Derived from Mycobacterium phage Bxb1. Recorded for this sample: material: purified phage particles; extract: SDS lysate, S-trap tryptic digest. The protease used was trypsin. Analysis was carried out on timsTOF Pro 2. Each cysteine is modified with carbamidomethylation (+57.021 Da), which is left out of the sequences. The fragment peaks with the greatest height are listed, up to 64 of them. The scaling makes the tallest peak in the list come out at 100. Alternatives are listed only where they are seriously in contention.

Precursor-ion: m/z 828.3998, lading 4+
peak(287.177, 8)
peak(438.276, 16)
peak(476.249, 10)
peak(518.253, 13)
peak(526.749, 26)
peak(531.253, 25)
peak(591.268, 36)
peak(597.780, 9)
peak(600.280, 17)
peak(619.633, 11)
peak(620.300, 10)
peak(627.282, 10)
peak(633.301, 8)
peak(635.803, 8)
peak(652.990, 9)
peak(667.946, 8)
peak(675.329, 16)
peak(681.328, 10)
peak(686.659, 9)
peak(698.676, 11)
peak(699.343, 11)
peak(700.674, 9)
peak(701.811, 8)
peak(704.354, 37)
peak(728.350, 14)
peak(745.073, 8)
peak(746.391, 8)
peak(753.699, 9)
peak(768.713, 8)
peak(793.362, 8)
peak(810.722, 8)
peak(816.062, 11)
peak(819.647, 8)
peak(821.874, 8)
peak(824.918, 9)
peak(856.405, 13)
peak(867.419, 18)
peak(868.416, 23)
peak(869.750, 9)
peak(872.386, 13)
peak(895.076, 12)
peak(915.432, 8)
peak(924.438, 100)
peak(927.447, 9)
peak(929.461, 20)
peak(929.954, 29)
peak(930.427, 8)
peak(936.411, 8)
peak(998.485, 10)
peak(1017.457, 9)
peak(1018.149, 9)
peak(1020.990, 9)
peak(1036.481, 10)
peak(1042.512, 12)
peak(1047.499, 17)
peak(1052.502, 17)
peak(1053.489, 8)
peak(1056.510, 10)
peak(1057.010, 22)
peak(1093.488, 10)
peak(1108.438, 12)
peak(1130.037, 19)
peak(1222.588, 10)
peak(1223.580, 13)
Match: VATAIAM[+15.9949]AFDNAALHGTNAPSAFQGYLDQSNK (confidence 0.90)
Formula: C144H220N40O48S; Share of listed intensity explained: 46%; Cleavages seen: 10 of 31; Protein match: Major capsid protein (14, Q9B0A7); Location: 117-148; Taxon: Mycobacterium phage; Precursor neutral mass: 3309.570 Da
Ions assigned: 476.25 y4; 591.27 y5; 704.35 y6; 867.42 y7; 924.44 y8; 1052.50 y9; 526.75 y9 2+; 600.28 y10 2+; 635.80 y11 2+; 768.71 y22 3+; 1047.50 y30 3+; 1020.99 b21 2+; 1056.51 b22 2+; 1130.04 b23 2+; 1222.59 b25 2+; 627.28 y11-NH3 2+; 438.28 b5-H2O; 531.25 internal-PSAFQ; 1057.01 b22 2+ 13C